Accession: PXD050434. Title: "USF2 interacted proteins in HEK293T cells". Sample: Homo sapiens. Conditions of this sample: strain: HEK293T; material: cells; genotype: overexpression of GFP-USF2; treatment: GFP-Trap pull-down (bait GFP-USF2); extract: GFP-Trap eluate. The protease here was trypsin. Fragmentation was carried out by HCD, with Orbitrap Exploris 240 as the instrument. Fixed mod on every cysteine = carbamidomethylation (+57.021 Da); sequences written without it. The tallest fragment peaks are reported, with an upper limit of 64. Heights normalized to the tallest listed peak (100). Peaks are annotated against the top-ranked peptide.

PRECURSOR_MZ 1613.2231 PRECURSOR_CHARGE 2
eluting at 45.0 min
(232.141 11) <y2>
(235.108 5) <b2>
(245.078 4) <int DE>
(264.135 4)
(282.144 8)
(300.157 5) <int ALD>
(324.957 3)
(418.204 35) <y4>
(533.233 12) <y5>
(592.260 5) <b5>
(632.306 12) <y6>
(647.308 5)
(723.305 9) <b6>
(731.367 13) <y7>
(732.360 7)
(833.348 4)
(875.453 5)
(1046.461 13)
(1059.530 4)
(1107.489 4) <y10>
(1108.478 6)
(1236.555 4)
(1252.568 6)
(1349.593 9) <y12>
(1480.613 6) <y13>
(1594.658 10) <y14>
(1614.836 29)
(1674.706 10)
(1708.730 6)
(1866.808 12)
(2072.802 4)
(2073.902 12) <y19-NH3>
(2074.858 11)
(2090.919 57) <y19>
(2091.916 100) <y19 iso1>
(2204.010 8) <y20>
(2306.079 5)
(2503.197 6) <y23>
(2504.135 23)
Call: YALDEMPTTLPQGTINMNQCTDVVDGEGR [secure, 99%]
Molecular formula: C133H213N37O50S3; Calculated mass: 3224.4424 Da; Explained intensity: 66%; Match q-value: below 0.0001; Taxon: Homo sapiens; Measured neutral mass: 3224.432 Da